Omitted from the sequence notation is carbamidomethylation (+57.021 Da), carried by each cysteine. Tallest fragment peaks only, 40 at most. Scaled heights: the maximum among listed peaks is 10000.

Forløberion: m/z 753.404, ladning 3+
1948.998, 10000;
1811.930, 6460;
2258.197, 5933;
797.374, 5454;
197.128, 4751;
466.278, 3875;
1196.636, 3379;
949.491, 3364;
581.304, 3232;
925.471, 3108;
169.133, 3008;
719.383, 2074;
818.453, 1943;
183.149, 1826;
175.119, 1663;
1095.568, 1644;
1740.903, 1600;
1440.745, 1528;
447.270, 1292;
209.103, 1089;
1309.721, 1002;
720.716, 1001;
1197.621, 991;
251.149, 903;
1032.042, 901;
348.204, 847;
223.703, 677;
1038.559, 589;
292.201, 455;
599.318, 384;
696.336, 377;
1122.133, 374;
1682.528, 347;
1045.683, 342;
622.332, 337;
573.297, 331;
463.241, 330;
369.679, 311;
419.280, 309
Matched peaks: 1949.00 = y17, 1811.93 = y16, 2258.20 = prec, 797.37 = y6, 197.13 = b2, 466.28 = y3, 1196.64 = y10, 949.49 = b9, 581.30 = y4, 925.47 = y7, 169.13 = a2, 719.38 = b7, 818.45 = b8, 175.12 = y1, 1095.57 = y9, 1740.90 = y15, 1440.75 = y12, 447.27 = b4, 209.10 = int. HA, 1309.72 = y11, 251.15 = int. IH, 348.20 = int. PIH, 1038.56 = y8, 292.20 = b3-H2O, 696.34 = y5, 463.24 = y7^2
Candidate sequences:
1) VPIHASNVMITGLKTDDKYR	almost certain, 99%
Chemical formula: C99H164N28O30S
Theoretical neutral mass: 2257.1889 Da
Source protein: Large ribosomal subunit protein uL24 (rpl24p, A0A060HGH2)
Residues: 85-104
Taxon: Nitrososphaera viennensis
Observed mass: 2257.190 Da
Residues the ladder does not order: V1-P2, S6-N7, K18-Y19

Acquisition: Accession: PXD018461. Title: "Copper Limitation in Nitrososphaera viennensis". Sample organism: Nitrososphaera viennensis EN76. Recorded for this sample: strain: EN76; material: cells; treatment: copper limitation (TETA chelator); time: 13 days; extract: TRIzol protein extract. The sample was digested using trypsin. Which instrument? Q Exactive Plus. These are deconvoluted peaks, so an ion of higher charge, the precursor included, can appear at its 1+ m/z.